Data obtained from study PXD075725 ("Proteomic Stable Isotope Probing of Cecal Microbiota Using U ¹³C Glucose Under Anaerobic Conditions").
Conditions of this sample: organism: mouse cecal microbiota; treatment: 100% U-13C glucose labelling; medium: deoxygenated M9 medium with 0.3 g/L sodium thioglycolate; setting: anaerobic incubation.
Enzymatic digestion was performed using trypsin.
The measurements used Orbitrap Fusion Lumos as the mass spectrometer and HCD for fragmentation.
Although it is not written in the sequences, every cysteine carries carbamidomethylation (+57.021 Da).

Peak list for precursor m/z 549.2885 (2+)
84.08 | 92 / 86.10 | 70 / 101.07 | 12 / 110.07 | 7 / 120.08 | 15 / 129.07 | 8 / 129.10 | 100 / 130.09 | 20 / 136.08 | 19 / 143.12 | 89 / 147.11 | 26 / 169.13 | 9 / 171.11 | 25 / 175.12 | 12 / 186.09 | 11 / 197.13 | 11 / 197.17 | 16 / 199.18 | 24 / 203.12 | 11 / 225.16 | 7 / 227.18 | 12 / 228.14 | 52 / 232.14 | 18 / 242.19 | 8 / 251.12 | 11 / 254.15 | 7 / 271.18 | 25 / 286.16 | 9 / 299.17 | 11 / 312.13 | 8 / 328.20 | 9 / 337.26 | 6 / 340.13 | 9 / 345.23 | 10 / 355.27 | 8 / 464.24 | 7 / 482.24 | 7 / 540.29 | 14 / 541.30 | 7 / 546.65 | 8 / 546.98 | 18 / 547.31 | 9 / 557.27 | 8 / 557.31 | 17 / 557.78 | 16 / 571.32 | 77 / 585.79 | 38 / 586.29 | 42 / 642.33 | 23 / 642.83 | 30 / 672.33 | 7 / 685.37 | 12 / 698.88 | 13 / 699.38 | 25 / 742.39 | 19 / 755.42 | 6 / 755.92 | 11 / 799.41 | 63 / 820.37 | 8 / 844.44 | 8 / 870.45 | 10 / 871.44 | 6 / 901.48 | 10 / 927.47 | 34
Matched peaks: 175.12: y1 | 232.14: y2 | 345.23: y3 | 571.32: y5 | 685.37: y6 | 742.39: y7 | 799.41: y8 | 870.45: y9 | 927.47: y10 | 464.24: y10(2+) | 171.11: b2 | 228.14: b3 | 299.17: b4 | 328.20: y3-NH3 | 143.12: a2 | 271.18: a4 | 540.29: parent-H2O(2+) | 186.09: internal GAG | 86.10: imm(L/I)
Top hit: GLGAGGNPEIGR, confident
Precursor error: -0.1 ppm
Matched intensity: 43%
Backbone bonds with an ion: 9 of 11
Neutral mass: 1096.562 Da
Order taken from the database: G1-L2, P8-E9